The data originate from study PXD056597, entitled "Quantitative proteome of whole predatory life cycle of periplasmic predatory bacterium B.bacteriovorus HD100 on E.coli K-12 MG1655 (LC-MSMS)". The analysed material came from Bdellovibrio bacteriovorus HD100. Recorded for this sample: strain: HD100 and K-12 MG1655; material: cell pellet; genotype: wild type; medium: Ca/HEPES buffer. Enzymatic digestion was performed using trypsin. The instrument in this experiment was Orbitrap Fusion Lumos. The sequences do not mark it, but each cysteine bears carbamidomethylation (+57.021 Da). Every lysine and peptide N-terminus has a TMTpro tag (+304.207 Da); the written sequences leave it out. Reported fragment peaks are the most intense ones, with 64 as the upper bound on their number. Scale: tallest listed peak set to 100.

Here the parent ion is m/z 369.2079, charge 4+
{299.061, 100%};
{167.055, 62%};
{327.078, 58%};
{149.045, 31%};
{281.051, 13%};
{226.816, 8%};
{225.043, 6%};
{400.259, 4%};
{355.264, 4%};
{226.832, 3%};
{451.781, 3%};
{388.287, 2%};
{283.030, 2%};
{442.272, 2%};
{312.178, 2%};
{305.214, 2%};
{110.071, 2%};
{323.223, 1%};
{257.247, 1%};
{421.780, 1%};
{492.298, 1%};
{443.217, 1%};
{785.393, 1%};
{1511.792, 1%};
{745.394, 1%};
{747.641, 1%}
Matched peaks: 110.07 Imm-H, 305.21 cleaved tag, 312.18 y2, 323.22 b3^2, 400.26 b5^2, 443.22 y3
Possible sequences:
* LRAPGMTMHR - 0.90
Mods: only the fixed ones
Elemental formula: C56[13C]7H109N19[15N]2O15S2
Mass error: -0.3 ppm
Explained intensity: 4%
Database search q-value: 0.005
Protein: Cytochrome c oxidase subunit 1 (ctaD, Q6MR14)
Protein positions: 188-197
Order not shown by the fragments: L1-A3, P4-G5, M6-T7, H9-R10